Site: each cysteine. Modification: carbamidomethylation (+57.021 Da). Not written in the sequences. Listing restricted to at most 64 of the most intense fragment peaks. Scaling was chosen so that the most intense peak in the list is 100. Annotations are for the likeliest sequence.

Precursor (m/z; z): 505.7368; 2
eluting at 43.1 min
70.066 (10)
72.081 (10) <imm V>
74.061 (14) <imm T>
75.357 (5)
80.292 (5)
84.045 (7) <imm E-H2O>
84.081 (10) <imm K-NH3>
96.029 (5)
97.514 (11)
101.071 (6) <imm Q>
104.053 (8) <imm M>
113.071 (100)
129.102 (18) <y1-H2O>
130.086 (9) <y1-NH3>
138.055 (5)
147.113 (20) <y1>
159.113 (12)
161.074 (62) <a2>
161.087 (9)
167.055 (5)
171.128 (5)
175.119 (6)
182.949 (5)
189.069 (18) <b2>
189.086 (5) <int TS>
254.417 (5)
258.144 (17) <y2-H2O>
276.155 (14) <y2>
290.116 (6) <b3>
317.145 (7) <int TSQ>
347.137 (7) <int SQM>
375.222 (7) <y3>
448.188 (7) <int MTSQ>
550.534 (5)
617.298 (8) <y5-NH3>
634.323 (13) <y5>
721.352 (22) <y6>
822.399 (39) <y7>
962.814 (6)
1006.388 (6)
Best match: GMTSQMVEK
P(correct): 99%
Mods: none
Formula: C40H71N11O15S2
Calculated monoisotopic mass: 1009.4573 Da
Precursor error: +1.8 ppm
Bond coverage: 6 of 8
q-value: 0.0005
Order not shown by the fragments: G1-M2, Q5-M6

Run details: Organisms in this study: Leishmania tarentolae and Trypanosoma cruzi cruzi. The proteins underwent trypsin digestion. Note that the instrument was Q Exactive.